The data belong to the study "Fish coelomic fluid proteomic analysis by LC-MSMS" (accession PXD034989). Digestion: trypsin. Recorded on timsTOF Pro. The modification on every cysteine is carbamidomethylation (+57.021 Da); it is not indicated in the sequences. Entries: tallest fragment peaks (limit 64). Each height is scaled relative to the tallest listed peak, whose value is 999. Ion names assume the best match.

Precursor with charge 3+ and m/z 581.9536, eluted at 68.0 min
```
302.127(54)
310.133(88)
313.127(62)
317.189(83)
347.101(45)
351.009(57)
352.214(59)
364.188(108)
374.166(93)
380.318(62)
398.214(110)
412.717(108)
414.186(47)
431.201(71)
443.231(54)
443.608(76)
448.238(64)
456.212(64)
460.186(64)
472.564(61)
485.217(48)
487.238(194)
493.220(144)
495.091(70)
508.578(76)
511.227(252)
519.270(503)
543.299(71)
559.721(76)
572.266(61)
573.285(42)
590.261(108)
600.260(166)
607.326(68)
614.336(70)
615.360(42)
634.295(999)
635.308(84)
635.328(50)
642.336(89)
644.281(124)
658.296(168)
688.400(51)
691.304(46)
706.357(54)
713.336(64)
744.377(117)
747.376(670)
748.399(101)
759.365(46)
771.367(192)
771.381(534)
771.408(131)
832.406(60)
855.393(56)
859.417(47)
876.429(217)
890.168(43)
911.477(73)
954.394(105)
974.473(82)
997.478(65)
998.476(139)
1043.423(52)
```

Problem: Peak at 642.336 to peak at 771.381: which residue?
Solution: Subtraction gives 129.045, which matches the residue mass of glutamate (E) (129.043).

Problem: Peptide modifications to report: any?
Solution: No, none to report.

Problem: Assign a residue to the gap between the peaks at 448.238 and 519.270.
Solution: A residue mass of 71.037, that of alanine (A), matches the observed gap of 71.032.

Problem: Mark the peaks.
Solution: 448.24 y(3) +CIR; 519.27 y(4) +A; 634.30 y(5) +D; 747.38 y(6) +I; 876.43 y(7) +E; 487.24 y(8)^2+ +P; 398.21 b(3) +LFH; 642.34 b(5) +PF; 771.38 b(6) +E; 997.48 b(8) +PE; 431.20 y(3)-17; 347.10 internal-DAC; 460.19 internal-IDAC; 511.23 internal-HPFE; 600.26 internal-PFEPE

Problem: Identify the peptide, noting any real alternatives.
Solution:
1. LFHPFEPEIDACIR (confidence 99%)

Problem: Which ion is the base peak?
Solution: For m/z 634.295, the assignment is y(5): the last 5 residues (DACIR), charge 1+.

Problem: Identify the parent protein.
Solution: Sex hormone-binding globulin (LOC109055975, A0A8C1JIB4, Cyprinus carpio), residues 174 to 187; it is shared, with other genes numbering 2.

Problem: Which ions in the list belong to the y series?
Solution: y3, y4, y5, y6, y7 and y8.

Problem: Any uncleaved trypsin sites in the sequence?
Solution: No missed cleavages.